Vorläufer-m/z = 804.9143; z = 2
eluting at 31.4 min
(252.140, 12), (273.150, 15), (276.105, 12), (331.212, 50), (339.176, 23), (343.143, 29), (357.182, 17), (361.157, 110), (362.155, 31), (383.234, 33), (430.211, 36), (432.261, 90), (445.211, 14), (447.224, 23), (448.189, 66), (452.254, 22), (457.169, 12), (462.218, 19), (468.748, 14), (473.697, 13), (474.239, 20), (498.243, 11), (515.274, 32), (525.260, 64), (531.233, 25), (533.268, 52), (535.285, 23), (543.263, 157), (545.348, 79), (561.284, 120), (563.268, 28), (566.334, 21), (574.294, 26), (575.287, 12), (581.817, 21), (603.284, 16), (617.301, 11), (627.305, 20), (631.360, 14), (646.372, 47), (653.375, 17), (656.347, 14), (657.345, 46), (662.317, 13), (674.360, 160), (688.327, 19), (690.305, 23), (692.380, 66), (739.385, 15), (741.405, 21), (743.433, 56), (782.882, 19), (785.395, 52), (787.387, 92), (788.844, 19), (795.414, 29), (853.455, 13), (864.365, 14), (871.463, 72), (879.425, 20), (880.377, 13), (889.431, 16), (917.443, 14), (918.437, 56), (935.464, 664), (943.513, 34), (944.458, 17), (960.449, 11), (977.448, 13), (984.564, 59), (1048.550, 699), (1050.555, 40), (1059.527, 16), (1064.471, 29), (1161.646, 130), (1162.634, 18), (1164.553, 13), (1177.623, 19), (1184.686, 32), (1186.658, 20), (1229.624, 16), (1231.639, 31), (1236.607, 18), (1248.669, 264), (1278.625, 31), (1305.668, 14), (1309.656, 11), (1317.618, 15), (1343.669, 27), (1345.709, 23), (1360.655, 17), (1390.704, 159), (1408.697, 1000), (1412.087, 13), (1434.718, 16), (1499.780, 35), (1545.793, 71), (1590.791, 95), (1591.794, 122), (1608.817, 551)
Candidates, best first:
* TVC[Carbamidomethyl]SLIENM[Oxidation]ITGVR (very strong, 99%)
Mods: carbamidomethylation on C3 and oxidation on M9
Elemental formula: C66H117N19O23S2
Explained intensity: 70%
Bond coverage: 10 of 13
Species: Phytophthora nicotianae
Neutral mass: 1607.814 Da
What each peak is:
m/z 331.212: y3
m/z 343.143: b3-H2O
m/z 357.182: int IEN
m/z 361.157: b3
m/z 432.261: y4
m/z 448.189: b4
m/z 474.239: int C[Carbamidomethyl]SLI
m/z 543.263: b5-H2O
m/z 545.348: y5
m/z 561.284: b5
m/z 656.347: b6-H2O
m/z 674.360: b6
m/z 692.380: y6
m/z 785.395: b7-H2O
m/z 917.443: b8
m/z 918.437: y8-NH3
m/z 935.464: y8
m/z 1048.550: y9
m/z 1064.471: b9
m/z 1161.646: y10
m/z 1231.639: y11-NH3
m/z 1248.669: y11
m/z 1278.625: b11
m/z 1317.618: b12-H2O
m/z 1390.704: y12-H2O
m/z 1408.697: y12
m/z 1434.718: b13
m/z 1608.817: prec

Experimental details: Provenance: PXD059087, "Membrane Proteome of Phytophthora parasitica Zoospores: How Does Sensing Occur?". Sample from Phytophthora nicotianae. Conditions of this sample: material: zoospore flagella membrane fraction; time: zoospore stage; medium: V8 liquid medium, then 2% water agar for 7 days, zoospores released in water; extract: membrane-enriched (Mem-PER), SDS-PAGE gel band in-gel tryptic digest. The protease here was trypsin. Instrument = timsTOF Pro.